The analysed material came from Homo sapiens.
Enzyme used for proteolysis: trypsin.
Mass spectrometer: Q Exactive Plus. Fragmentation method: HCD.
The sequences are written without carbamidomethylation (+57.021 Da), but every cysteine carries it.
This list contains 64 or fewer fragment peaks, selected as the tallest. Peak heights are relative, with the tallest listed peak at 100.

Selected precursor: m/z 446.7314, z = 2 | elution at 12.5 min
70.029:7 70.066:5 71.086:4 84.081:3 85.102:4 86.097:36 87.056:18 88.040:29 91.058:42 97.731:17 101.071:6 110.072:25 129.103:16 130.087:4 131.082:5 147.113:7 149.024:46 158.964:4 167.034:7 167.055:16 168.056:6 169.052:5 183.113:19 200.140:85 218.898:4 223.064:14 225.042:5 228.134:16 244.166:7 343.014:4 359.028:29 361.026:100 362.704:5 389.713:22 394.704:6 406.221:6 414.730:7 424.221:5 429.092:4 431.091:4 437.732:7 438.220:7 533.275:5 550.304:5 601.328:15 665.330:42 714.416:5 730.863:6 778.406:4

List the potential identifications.
NLDQM(+15.99)KK
Certainty: good, 95%
Other contenders: nothing close

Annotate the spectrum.
y1 +K: 147.113
y4 +QM(+15.99)K: 550.304
y5 +D: 665.330
y6 +L: 778.406
y6++: 389.713
b2 +NL: 228.134
y1-H2O: 129.103
y1-NH3: 130.087
y4-NH3: 533.275
y5-CH4SO: 601.328
y6-CH4SO: 714.416
a1: 87.056
a2: 200.140
precursor-H2O++: 437.732
precursor-NH3++: 438.220
imm K-NH3: 84.081
imm L/I: 86.097
imm D: 88.040
imm Q: 101.071